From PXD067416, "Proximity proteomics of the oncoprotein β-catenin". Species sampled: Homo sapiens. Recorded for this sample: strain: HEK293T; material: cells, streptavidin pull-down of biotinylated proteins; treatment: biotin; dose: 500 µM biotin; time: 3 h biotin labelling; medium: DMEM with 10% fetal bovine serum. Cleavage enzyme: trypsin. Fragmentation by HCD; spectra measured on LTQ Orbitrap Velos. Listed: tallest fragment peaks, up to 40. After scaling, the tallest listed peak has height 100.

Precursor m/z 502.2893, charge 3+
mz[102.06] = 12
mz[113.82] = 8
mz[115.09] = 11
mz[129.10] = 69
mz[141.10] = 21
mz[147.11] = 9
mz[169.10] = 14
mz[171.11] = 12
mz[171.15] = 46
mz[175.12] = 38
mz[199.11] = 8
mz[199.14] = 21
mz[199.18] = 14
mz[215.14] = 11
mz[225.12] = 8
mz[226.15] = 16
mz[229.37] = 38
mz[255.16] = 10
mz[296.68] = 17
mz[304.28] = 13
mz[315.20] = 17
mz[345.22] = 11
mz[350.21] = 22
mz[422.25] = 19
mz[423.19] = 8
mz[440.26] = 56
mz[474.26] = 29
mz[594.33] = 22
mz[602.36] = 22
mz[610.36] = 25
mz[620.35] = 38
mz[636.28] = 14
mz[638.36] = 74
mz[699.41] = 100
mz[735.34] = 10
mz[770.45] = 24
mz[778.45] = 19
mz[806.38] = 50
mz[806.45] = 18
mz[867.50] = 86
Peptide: RVPSPTPAPKEAVR, probability 0.99
Mods: none; Formula: C66H113N21O19; Calculated monoisotopic mass: 1503.8522 Da; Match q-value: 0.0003; Residues the ladder does not order: R1-S4, P5-T6, A12-V13
Labelled peaks:
175.12  y1
345.22  y3
474.26  y4
602.36  y5
699.41  y6
350.21  y6++
770.45  y7
867.50  y8
440.26  b4
638.36  b6
806.45  b8
422.25  b4-H2O
620.35  b6-H2O
610.36  a6
778.45  a8
141.10  int. PA-CO
169.10  int. PA
171.11  int. AV
199.11  int. PT
226.15  int. PK
102.06  immonium E